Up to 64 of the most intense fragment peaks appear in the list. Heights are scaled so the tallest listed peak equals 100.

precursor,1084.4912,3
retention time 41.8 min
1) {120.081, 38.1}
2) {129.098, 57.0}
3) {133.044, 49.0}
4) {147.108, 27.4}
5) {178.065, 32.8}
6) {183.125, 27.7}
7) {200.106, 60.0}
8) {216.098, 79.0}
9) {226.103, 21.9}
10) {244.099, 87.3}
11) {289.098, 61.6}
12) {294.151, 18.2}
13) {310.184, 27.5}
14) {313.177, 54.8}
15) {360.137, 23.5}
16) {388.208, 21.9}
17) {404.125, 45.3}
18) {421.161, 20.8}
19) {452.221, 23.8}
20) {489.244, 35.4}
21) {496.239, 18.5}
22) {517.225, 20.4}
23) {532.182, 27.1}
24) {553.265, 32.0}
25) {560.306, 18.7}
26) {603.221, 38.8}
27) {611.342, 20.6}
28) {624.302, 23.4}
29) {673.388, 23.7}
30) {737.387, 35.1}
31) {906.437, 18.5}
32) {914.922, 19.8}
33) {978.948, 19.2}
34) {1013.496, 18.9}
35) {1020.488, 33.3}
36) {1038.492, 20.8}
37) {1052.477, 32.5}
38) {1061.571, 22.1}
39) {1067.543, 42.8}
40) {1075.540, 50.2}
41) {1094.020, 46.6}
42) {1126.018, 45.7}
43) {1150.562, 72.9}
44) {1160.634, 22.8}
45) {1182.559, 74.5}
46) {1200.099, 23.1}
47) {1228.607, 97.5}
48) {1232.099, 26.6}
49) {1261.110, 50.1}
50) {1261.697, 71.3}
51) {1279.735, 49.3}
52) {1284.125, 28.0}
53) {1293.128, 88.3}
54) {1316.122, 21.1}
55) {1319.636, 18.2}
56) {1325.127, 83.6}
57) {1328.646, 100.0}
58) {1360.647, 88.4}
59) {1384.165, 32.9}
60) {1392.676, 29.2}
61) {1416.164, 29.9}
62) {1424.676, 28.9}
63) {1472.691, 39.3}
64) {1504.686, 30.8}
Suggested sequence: (+57.02)-GEC(+57.02)QAEGVLFFQGDREWFWDLATGTM(+15.99)K
Confidence in the match: tentative
Alternatives: GE(+57.02)C(+57.02)QAEGVLFFQGDREWFWDLATGTM(+15.99)K (doubtful)
Precursor neutral mass: 3250.452 Da
Ions assigned for the leading candidate: 1328.646 = y23-CH4SO^2, 1360.647 = y23^2, 1293.128 = y22-CH4SO^2, 1325.127 = y22^2, 216.098 = a2, 1182.559 = y19^2, 1150.562 = y19-CH4SO^2, 133.044 = imm(C(cam)), 1094.020 = y18-CH4SO^2, 1126.018 = y18^2, 404.125 = b3, 1472.691 = y25-CH4SO^2, 603.221 = b5, 120.081 = imm(F), 737.387 = y7, 1020.488 = y9-H2O, 1052.477 = y17^2, 553.265 = y5, 1504.686 = y25^2, 1416.164 = y24-NH3^2, 1392.676 = y24-CH4SO^2, 1424.676 = y24^2, 532.182 = b4, 1232.099 = y20^2, 452.221 = y4, 673.388 = y7-CH4SO, 360.137 = int C(+57.02)QA, 624.302 = y6, 1200.099 = y20-CH4SO^2, 1316.122 = y22-H2O^2, 1038.492 = y9, 914.922 = y15^2, 978.948 = y16^2, 560.306 = y6-CH4SO, 294.151 = y2

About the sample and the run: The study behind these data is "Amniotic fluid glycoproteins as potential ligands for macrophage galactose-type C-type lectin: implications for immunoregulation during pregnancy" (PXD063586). In terms of species, the sample is from Homo sapiens. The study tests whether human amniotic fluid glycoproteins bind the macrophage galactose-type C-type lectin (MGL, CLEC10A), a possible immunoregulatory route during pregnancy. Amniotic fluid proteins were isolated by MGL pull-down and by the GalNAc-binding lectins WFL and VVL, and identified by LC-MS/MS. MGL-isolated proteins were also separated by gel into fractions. Experimental condition: material: amniotic fluid. For digestion, trypsin was used. Spectrometer: Orbitrap Exploris 480.